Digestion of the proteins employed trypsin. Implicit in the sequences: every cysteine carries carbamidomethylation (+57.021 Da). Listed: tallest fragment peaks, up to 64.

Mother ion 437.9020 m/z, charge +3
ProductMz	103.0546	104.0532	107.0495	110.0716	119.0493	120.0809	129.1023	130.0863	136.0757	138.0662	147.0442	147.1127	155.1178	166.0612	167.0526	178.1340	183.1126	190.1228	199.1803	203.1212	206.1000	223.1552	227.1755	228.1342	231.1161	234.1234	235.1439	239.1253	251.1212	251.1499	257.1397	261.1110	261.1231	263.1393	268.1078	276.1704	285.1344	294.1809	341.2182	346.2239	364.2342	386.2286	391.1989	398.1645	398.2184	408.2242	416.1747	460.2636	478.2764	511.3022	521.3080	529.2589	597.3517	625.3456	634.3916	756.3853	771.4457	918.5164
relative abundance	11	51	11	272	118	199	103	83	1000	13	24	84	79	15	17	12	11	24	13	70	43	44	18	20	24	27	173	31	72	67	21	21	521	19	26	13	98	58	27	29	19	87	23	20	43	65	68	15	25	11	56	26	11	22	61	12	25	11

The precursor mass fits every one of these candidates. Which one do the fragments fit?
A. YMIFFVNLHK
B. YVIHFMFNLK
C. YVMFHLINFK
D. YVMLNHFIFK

Option: C; peptide: YVMFHLINFK. How many b and y ions match? 2 for A, 4 for B, 9 for C and 4 for D.

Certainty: 0.99
Peak labels:
147.1127	y1
294.1809	y2
408.2242	y3
521.3080	y4
634.3916	y5
771.4457	y6
386.2286	y6²⁺
918.5164	y7
263.1393	b2
129.1023	y1-H2O
130.0863	y1-NH3
276.1704	y2-H2O
391.1989	y3-NH3
235.1439	a2
199.1803	int. LI-CO
203.1212	int. VM-CO
223.1552	int. HL-CO
227.1755	int. LI
228.1342	int. IN
231.1161	int. VM
251.1499	int. HL
257.1397	int. FH-CO
285.1344	int. FH
341.2182	int. LIN
364.2342	int. HLI
398.2184	int. FHL
416.1747	int. MFH
478.2764	int. HLIN
511.3022	int. FHLI
529.2589	int. MFHL
104.0532	immonium M
110.0716	immonium H
120.0809	immonium F
136.0757	immonium Y